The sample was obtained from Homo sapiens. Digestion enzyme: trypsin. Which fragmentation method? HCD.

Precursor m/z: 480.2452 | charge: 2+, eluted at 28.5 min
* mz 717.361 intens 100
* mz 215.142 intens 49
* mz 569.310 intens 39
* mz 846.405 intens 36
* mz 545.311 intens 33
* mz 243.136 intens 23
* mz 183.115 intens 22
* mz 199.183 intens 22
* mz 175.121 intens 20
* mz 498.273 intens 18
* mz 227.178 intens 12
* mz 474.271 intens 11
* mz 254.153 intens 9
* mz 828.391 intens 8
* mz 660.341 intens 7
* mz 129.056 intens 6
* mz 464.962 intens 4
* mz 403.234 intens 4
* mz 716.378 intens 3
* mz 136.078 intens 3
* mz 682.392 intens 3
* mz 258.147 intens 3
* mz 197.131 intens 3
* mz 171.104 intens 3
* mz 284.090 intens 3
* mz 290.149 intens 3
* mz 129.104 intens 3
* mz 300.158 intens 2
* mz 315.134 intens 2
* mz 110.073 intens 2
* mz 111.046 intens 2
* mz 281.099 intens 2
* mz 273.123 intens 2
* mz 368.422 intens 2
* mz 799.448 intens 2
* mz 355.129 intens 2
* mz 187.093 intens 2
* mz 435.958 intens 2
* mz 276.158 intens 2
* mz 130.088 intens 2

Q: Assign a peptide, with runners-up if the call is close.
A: LEGDAALN[+0.9840]R
Estimated confidence: confident, 99%
Other candidates: none

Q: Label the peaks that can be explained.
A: 175.12 (y1 +R), 290.15 (y2 +N[+0.9840]), 403.23 (y3 +L), 474.27 (y4 +A), 545.31 (y5 +A), 660.34 (y6 +D), 717.36 (y7 +G), 846.41 (y8 +E), 243.14 (b2 +LE), 300.16 (b3 +G), 273.12 (y2-17), 828.39 (y8-18), 215.14 (a2), 315.13 (int. GDAA)

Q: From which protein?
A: Protein SGT1 homolog (SUGT1, Q9Y2Z0), residues 303 to 311.

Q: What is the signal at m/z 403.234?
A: m/z 403.234 is labelled y3, which refers to the last 3 residues (LNR), charge 1+.

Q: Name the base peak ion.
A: The ion at m/z 717.361 is y7, corresponding to the last 7 residues (GDAALNR), charge 1+.

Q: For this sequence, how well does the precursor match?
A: The calculated m/z equals 480.2433; accordingly, the error equals +4.0 ppm.